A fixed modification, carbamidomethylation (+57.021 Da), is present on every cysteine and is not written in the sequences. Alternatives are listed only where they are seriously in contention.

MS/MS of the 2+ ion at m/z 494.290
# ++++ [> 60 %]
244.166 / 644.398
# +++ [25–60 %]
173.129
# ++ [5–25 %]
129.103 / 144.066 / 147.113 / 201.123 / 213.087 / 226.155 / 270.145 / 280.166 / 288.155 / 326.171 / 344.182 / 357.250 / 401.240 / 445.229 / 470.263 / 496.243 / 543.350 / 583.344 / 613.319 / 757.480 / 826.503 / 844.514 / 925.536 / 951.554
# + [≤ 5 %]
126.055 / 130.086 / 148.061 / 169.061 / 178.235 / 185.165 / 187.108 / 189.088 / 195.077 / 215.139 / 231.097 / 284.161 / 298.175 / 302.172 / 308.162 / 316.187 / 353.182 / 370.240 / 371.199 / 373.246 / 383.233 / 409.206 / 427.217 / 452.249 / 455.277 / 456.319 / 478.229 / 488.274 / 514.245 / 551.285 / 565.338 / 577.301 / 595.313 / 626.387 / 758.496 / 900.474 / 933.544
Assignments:
y1 +K 147.113
y2 +P 244.166
y3 +I 357.250
y4 +V 456.319
y5 +S 543.350
y6 +T 644.398
y7 +L 757.480
y8 +S 844.514
b1 +(+42.01)-T 144.066
b2 +S 231.097
b3 +L 344.182
b4 +T 445.229
y1-H2O 129.103
y1-NH3 130.086
y2-H2O 226.155
y6-H2O 626.387
y7-H2O++ 370.240
y8-H2O 826.503
b2-H2O 213.087
b3-H2O 326.171
b4-H2O 427.217
b6-H2O 613.319
a3 316.187
SL-CO internal 173.129
SV internal 187.108
TS internal 189.088
SL internal 201.123
LT internal 215.139
TSV-H2O internal 270.145
SLT-H2O internal 284.161
TSV internal 288.155
SLT internal 302.172
LTSV internal 401.240
Possible peptides:
* (+42.01)-TSLTSVIPK, 0.99
Modifications: acetylation on the N-terminus
Formula: C44H78N10O15
Bonds covered: 8 of 8
Observed mass: 986.565 Da
Order not fixed by the main ion series: none

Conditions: The study's record names Spodoptera frugiperda and Trichoplusia ni. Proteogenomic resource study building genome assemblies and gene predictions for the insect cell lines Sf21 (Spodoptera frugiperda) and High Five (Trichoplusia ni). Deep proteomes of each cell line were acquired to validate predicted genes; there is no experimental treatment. Recorded for this sample: strain: High Five; material: cells; extract: tryptic peptides, high pH reversed-phase prefractionated; method: MaxQuant Andromeda peak list, HCD FTMS. Cleavage enzyme: trypsin. The peak lists were processed by MaxQuant, which moves fragments of known charge to their 1+ m/z.